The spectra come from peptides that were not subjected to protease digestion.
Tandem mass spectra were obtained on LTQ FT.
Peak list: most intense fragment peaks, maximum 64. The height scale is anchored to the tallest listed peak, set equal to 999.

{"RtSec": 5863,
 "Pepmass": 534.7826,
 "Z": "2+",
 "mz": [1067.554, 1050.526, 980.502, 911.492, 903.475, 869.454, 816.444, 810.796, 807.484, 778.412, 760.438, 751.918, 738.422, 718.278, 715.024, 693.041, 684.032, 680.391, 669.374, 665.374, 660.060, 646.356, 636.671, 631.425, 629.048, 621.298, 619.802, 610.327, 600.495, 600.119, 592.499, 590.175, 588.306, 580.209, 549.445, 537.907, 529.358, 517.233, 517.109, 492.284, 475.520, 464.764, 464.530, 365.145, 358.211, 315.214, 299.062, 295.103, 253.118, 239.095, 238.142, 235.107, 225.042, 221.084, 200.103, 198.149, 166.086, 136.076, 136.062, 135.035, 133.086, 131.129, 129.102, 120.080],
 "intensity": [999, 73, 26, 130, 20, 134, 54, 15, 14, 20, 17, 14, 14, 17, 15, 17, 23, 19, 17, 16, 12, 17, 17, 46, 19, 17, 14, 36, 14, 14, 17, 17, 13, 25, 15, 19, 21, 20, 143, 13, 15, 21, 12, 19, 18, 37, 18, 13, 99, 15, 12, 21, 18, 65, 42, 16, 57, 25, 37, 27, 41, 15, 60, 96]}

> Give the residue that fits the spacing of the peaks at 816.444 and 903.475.
Gap: 87.031 | Match: serine (S) | Residue mass: 87.032

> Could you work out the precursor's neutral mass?
1067.551 Da, found by subtracting 1.00728 from the m/z and multiplying the difference by 2.

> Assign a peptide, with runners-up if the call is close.
AQMKPIFSF
Reliability: 0.99

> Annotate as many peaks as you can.
y7: 869.45
y2: 253.12
imm F: 120.08
y1: 166.09
b7: 816.44
b2: 200.10
y5: 610.33
y2-H2O: 235.11
b8: 903.48
int. PIF: 358.21
b6: 669.37
y6: 738.42

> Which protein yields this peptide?
Glutamate-rich WD repeat-containing protein 1 (GRWD1, Q9BQ67), residues 202 to 210.

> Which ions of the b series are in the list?
b2, b6, b7 and b8.

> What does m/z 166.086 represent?
m/z 166.086 is assigned as y1, that is, the last residue (F), charge 1+.